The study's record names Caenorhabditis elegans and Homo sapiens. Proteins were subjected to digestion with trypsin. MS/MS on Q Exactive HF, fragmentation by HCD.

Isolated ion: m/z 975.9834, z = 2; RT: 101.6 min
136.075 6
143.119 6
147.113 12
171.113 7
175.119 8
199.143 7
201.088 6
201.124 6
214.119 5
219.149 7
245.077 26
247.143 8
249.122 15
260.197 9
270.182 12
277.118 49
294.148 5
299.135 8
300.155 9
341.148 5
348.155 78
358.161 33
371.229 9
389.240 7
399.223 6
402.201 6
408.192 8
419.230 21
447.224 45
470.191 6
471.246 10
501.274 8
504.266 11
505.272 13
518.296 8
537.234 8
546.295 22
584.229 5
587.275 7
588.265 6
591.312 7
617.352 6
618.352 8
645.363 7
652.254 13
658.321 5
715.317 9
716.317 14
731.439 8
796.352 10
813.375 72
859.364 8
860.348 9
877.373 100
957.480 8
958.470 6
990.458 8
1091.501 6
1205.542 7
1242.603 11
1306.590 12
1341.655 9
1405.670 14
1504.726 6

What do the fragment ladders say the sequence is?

The 2+ precursor ion, m/z 975.9834, has neutral mass 1949.952 Da.

We read the y series from the C-terminus, starting from water plus a proton (19.018):
y1 147.113: +128.095 = K
y2 294.148: +147.035 = M(+15.99)
y3 408.192: +114.044 = N
y4 537.234: +129.042 = E
y5 652.254: +115.020 = D
y7 877.373: +225.119 = maybe P + Q; order not shown
y8 990.458: +113.085 = L/I
y9 1091.501: +101.043 = T
y10 1205.542: +114.041 = N
y11 1306.590: +101.048 = T
y12 1405.670: +99.080 = V
y13 1504.726: +99.056 = V
Remainder from the last y ion to MH+: 446.23 = residues left unassigned

Here is the b series, read from the N-terminus and starting from a proton (1.007):
b2 277.118: +276.111 = maybe E + F; order not shown
b3 348.155: +71.037 = A
b4 447.224: +99.069 = V
b5 546.295: +99.071 = V
b6 645.363: +99.068 = V

Together the steps give {276.111}AVVVTNTL{225.119}DENM[Oxidation]K, with each open stretch written as its mass. Each L may be isoleucine.

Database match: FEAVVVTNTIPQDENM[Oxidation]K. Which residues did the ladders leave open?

FE accounts for the 276.111 gap (calc. 276.111).
PQ accounts for the 225.119 gap (calc. 225.111).
Whole peptide: calculated 1949.940 Da, measured 1949.952.

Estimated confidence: firm
Peak annotations:
- internal AV-28, 143.119
- y1, 147.113
- internal AV, 171.113
- internal VV, 199.143
- internal EA, 201.088
- internal VT, 201.124
- internal DE, 245.077
- a2, 249.122
- internal AVV, 270.182
- b2, 277.118
- y2, 294.148
- internal EAV, 300.155
- internal PQD, 341.148
- b3, 348.155
- internal EAVV, 399.223
- y3, 408.192
- a4, 419.230
- b4, 447.224
- internal PQDE, 470.191
- a5, 518.296
- y4, 537.234
- b5, 546.295
- internal PQDEN, 584.229
- y5-64, 588.265
- b6, 645.363
- y5, 652.254
- y6-64, 716.317
- y7-64, 813.375
- y7-18, 859.364
- y7-17, 860.348
- y7, 877.373
- y8, 990.458
- y9, 1091.501
- y10, 1205.542
- y11-64, 1242.603
- y11, 1306.590
- y12-64, 1341.655
- y12, 1405.670
- y13, 1504.726